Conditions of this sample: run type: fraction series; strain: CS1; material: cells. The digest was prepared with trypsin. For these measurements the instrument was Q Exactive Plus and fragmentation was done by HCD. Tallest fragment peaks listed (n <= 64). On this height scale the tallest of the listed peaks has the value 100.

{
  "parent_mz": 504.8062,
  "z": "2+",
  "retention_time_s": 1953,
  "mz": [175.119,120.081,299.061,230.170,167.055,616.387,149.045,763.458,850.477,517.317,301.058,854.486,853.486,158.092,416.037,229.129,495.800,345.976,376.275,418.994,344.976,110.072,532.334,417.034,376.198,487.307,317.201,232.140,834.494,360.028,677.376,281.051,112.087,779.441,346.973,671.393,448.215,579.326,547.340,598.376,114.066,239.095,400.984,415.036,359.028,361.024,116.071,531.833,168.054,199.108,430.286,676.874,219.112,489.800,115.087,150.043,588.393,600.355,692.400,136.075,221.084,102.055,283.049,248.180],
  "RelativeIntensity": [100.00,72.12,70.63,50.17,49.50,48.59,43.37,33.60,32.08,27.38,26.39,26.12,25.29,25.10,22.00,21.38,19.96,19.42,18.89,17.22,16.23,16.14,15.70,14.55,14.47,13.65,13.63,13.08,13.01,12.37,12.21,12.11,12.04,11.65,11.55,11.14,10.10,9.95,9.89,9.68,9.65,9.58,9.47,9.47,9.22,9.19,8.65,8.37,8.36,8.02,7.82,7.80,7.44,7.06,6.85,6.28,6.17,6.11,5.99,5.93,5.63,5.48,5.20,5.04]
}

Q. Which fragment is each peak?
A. 175.119: y1; 579.326: y5; 692.400: y6; 317.201: b1; 430.286: b2; 517.317: b3; 616.387: b4; 763.458: b5; 834.494: b6; 158.092: y1-NH3; 229.129: y2-NH3; 376.198: y3-NH3; 598.376: b4-H2O; 588.393: a4; 495.800: prec-H2O++; 112.087: R-NH3 immonium; 120.081: F immonium; 230.170: whole tag

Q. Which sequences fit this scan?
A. [TMT6plex]-SLSVFAR
Estimated confidence: 0.98
Competing matches: none

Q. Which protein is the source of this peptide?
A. Glycosyltransferase family 1 protein (DQK91_05445, A0A6P1ZP45), residues 18 to 24.

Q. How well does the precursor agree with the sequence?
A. Error +1.2 ppm vs. calculated m/z 504.8056.

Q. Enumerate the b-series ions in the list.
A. b1, b2, b3, b4, b5 and b6.